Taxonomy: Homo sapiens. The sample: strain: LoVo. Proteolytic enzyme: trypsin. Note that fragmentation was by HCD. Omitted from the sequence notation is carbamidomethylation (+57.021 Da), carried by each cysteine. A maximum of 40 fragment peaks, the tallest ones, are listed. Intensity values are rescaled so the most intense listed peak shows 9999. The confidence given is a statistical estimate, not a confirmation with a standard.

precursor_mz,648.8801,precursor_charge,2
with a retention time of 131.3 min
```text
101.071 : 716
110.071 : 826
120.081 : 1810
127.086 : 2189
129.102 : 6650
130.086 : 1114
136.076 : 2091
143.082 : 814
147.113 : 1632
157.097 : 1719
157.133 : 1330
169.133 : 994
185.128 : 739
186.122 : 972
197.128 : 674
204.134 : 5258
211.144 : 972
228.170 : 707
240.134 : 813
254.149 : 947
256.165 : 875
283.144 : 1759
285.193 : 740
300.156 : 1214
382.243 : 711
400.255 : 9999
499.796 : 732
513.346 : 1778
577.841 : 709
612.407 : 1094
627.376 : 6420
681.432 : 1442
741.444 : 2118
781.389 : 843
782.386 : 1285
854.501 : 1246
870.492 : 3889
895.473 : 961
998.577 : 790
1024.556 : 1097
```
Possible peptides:
#1 [+43.0058]-VGVKEEVLPVGK - firm, 99%
Formula: C58H101N15O18
Calculated monoisotopic mass: 1295.7449 Da
Error: +0.6 ppm
Bonds covered: 8 of 11
Protein match: Proliferation marker protein Ki-67 (MKI67, P46013)
Protein positions: 2006-2017
Organism: Homo sapiens
Observed mass: 1295.746 Da
Order not shown by the fragments: G2-V3, V7-L8, P9-V10
Peak assignments:
```text
101.071 : 716 <?>
110.071 : 826 <?>
120.081 : 1810 <?>
127.086 : 2189 <?>
129.102 : 6650 <y1-H2O>
130.086 : 1114 <y1-NH3>
136.076 : 2091 <?>
143.082 : 814 <b1>
147.113 : 1632 <y1>
157.097 : 1719 <int. GV>
157.133 : 1330 <?>
169.133 : 994 <int. PV-CO>
185.128 : 739 <?>
186.122 : 972 <y2-H2O>
197.128 : 674 <int. PV>
204.134 : 5258 <y2>
211.144 : 972 <int. LP>
228.170 : 707 <int. VK>
240.134 : 813 <?>
254.149 : 947 <int. PVG>
256.165 : 875 <?>
283.144 : 1759 <?>
285.193 : 740 <y3-H2O>
300.156 : 1214 <?>
382.243 : 711 <y4-H2O>
400.255 : 9999 <y4>
499.796 : 732 <y9^2+>
513.346 : 1778 <?>
577.841 : 709 <y11^2+>
612.407 : 1094 <y6>
627.376 : 6420 <?>
681.432 : 1442 <?>
741.444 : 2118 <y7>
781.389 : 843 <?>
782.386 : 1285 <?>
854.501 : 1246 <?>
870.492 : 3889 <y8>
895.473 : 961 <?>
998.577 : 790 <y9>
1024.556 : 1097 <?>
```